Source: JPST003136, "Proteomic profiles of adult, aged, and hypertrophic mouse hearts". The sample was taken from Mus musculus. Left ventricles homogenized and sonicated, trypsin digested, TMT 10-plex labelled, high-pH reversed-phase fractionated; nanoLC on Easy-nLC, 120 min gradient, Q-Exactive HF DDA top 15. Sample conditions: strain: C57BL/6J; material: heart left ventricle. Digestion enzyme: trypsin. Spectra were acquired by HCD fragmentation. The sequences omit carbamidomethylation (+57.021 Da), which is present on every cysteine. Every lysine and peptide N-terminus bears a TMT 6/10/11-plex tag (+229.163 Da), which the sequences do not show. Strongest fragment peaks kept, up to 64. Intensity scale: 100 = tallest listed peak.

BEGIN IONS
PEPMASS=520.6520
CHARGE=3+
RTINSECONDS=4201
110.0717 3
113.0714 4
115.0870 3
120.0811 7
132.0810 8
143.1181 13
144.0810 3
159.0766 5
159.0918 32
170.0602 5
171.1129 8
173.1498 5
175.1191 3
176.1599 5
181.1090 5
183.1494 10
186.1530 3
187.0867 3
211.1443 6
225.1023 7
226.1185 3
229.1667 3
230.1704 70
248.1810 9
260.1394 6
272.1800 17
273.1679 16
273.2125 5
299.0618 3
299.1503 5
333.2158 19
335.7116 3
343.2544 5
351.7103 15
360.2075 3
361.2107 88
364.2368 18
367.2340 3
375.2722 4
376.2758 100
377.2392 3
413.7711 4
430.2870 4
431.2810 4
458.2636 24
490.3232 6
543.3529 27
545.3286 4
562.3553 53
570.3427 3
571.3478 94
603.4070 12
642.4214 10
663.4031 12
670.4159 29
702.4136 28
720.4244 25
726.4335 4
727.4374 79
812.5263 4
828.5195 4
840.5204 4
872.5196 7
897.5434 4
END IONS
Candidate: MPIVGLGTWK
Estimated probability: 85%
Alternative assignments: MPLVGLGTWK (prob. 15%)
Formula: C68[13C]8H124N14[15N]2O16S
Calculated monoisotopic mass: 1558.9311 Da
Intensity explained: 80%
Bonds covered: 9 of 9
Peak annotations (top candidate): 376.2758 [y1]; 562.3553 [y2]; 663.4031 [y3]; 720.4244 [y4]; 361.2107 [b1]; 458.2636 [b2]; 571.3478 [b3]; 670.4159 [b4]; 727.4374 [b5]; 840.5204 [b6]; 897.5434 [b7]; 545.3286 [y2-NH3]; 273.1679 [y2-NH3++]; 702.4136 [y4-H2O]; 351.7103 [y4-H2O++]; 872.5196 [y6-H2O]; 333.2158 [a1]; 543.3529 [a3]; 642.4214 [a4]; 812.5263 [a6]; 143.1181 [internal GL-CO]; 159.0766 [internal GT]; 171.1129 [internal GL]; 183.1494 [internal PI-CO]; 211.1443 [internal PI]; 367.2340 [internal PIVG]; 159.0918 [imm. W]; 230.1704 [tag ion]